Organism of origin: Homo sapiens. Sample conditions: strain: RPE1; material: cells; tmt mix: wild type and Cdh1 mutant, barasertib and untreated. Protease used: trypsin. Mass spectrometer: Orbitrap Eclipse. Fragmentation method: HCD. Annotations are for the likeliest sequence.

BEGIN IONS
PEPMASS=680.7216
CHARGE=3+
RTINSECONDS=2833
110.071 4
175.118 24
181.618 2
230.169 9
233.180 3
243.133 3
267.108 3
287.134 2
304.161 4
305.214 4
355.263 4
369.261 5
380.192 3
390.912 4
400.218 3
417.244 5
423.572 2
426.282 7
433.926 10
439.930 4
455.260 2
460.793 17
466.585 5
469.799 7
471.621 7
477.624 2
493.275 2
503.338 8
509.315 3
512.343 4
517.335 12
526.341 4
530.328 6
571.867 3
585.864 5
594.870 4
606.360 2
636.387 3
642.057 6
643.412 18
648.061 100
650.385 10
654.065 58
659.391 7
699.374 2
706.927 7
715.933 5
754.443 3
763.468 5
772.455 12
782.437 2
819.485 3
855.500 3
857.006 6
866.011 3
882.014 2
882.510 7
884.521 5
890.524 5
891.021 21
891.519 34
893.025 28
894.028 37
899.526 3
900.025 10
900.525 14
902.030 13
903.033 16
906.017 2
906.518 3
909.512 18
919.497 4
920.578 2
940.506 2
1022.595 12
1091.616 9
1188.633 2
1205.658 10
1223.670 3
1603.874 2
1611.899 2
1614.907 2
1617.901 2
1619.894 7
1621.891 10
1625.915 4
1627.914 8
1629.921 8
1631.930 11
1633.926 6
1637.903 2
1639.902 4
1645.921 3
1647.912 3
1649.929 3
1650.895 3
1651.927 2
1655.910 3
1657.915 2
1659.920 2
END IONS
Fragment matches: immonium H = 110.071 | y1 = 175.118 | internal-EL = 243.133 | internal-HE = 267.108 | y2-NH3 = 287.134 | y2 = 304.161 | tag ion = 305.214 | b1++ = 369.261 | internal-IHE = 380.192 | y3-NH3 = 400.218 | y3 = 417.244 | b2++ = 426.282 | y7++ = 455.260 | b3-H3PO4++ = 460.793 | internal-IHEL = 493.275 | b4-H3PO4++ = 517.335 | y4 = 530.328 | b5-H3PO4++ = 585.864 | y5 = 643.412 | p-H3PO4+++ = 648.061 | b6-H3PO4++ = 650.385 | b6++ = 699.374 | b7-H3PO4++ = 706.927 | y6-H2O = 754.443 | b8-H3PO4++ = 763.468 | y6 = 772.455 | y7 = 909.512 | b3-H3PO4 = 920.578 | y8 = 1022.595 | y9-H3PO4 = 1091.616 | y10-H3PO4 = 1205.658
Interpretation: (tmtpro)-K(tmtpro)NS(ph)IHELLLER [0.99]
Modified residues: a TMTpro tag on the N-terminus, a TMTpro tag on K1 and phosphorylation on S3; Molecular formula: C75[13C]14H153N20[15N]4O27P; Theoretical neutral mass: 2039.1426 Da; Explained intensity: 40%; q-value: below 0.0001; Protein: Protein phosphatase Slingshot homolog 2 (SSH2, Q76I76); Location: 782-792; Precursor neutral mass: 2039.143 Da